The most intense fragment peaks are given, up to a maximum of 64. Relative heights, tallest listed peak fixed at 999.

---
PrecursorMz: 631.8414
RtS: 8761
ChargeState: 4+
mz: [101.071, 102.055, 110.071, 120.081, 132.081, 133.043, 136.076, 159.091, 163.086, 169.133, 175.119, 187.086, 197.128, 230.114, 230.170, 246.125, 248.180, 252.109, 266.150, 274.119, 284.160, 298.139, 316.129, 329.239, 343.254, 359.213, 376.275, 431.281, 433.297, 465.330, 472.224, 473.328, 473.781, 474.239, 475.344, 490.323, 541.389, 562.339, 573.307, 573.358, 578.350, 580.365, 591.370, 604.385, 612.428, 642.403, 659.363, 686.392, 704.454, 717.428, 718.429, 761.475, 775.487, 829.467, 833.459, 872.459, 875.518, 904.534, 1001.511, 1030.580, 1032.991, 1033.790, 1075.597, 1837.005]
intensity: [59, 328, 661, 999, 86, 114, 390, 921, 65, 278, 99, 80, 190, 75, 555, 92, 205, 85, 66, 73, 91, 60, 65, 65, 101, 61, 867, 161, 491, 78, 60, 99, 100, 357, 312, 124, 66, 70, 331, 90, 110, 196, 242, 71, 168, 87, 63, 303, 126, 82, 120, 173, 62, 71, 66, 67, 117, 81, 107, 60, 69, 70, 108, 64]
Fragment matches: 376.275 y1 +K(+229.16), 475.344 y2 +V, 604.385 y3 +E, 718.429 y4 +N, 833.459 y5 +D, 343.254 b1 +(+229.16)-I, 490.323 b2 +F, 591.370 b3 +T, 704.454 b4 +L, 761.475 b5 +G, 875.518 b6 +N, 1075.597 b8 +AE, 573.358 b3-H2O, 266.150 internal PVS-H2O, 284.160 internal PVS, 102.055 immonium E, 120.081 immonium F, 159.091 immonium W, 230.170 intact tag
Sequences that fit:
#1 (+229.16)-IFTLGNAEFPVSWDNEVK(+229.16), 99%
Theoretical neutral mass: 2523.3415 Da; Precursor mass error: -2.0 ppm; Intensity explained: 47%; Bond coverage: 12 of 17; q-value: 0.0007
Probably co-isolated: (+229.16)-EDVIWELLNHAQEHFGK(+229.16), charge 4, m/z 631.59; its peaks: 433.297 y2, 474.239 b2, 573.307 b3, 580.365 y3, 686.392 b4, 717.428 y4, 1001.511 b6

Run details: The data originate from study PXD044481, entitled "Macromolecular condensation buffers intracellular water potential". In terms of species, the sample is from Mus musculus. Lysis in urea, Lys-C/trypsin digestion, TMT10plex labelling, pooled, basic pH reverse-phase fractionation into 18 fractions, nanoLC-MS/MS on Q Exactive Plus, data-dependent acquisition. Experimental condition: material: primary lung fibroblasts; tmt channels: control, hypoosmotic, hyperosmotic, low temperature, high temperature (duplicates) mixed in one run. Enzyme: trypsin. Fragmentation by HCD.